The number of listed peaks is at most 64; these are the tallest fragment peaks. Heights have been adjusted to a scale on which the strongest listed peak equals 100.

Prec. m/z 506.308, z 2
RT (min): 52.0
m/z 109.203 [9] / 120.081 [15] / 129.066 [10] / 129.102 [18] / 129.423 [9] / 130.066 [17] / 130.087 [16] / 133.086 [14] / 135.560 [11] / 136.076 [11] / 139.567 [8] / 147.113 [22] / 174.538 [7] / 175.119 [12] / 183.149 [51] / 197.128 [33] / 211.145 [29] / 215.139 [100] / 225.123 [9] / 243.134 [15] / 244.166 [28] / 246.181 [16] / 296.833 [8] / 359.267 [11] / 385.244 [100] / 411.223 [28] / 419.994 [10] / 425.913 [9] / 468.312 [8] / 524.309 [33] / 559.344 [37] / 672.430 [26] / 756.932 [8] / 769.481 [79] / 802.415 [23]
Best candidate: EIPLAEIVK - 0.99
Elemental formula: C47H82N10O14 | Calculated monoisotopic mass: 1010.6012 Da | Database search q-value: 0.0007 | Protein: Ribosome maturation factor RimP (rimP, P9WH17) | Residues: 142-150 | Organism: Mycobacterium tuberculosis | Observed mass: 1010.601 Da | Residues the ladder does not order: E1-I2
Peak labels:
a2	215.14
y7++	385.24
y7	769.48
internal IP-CO	183.15
y5	559.34
b5	524.31
internal IP	211.15
internal PLAE	411.22
y6	672.43
y1	147.11
y1-H2O	129.10
y2	246.18
y1-NH3	130.09
b2	243.13
y3	359.27
b2-H2O	225.12

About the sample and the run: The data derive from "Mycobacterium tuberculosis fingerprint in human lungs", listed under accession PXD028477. The study's record names Homo sapiens and Mycobacterium tuberculosis H37Rv. Peptides were generated by digestion with trypsin. Tandem mass spectra were obtained on Q Exactive HF-X.